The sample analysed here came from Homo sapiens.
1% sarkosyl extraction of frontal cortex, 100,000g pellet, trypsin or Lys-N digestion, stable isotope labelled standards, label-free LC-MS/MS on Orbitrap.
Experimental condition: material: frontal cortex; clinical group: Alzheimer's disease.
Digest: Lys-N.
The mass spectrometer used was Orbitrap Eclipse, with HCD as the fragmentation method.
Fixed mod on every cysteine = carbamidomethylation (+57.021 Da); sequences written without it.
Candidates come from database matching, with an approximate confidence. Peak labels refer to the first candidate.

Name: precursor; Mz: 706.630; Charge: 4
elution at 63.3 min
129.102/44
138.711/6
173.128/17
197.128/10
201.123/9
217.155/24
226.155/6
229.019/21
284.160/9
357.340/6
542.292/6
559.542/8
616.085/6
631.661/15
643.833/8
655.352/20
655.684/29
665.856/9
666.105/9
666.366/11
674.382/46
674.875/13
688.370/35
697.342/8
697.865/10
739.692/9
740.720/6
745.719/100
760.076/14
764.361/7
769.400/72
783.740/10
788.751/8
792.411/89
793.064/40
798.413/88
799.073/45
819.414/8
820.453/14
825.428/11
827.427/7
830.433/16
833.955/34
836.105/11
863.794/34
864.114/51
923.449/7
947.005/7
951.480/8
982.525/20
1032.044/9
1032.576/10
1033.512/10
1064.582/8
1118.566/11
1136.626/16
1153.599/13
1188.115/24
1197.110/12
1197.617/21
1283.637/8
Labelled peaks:
- 745.719: b21+++
- 798.413: b23+++
- 769.400: b22+++
- 688.370: b19+++
- 833.955: b15++
- 655.684: b18+++ iso1
- 217.155: y2
- 1188.115: b23-H2O++
- 1197.617: b23++ iso1
- 982.525: b18++
- 655.352: b18+++
- 173.128: internal-SL-CO
- 631.661: b17+++
- 1153.599: b22++
- 1197.110: b23++
- 666.366: b12++
- 825.428: b15-NH3++
- 836.105: b24+++
- 197.128: internal-VP
- 1032.044: b19++
- 201.123: internal-SL
- 284.160: internal-SVP
- 947.005: b17++
- 542.292: b5
Top candidate: KIGQDYKGRVSVPTHPEAVGDASLTVV (90%)
Formula: C124H203N35O40 | Share of listed intensity explained: 49% | Bonds covered: 11 of 26 | Organism: Homo sapiens | Residues whose order the peaks leave open: K1-D5, Y6-V12, P13-H15, P16-E17, G20-D21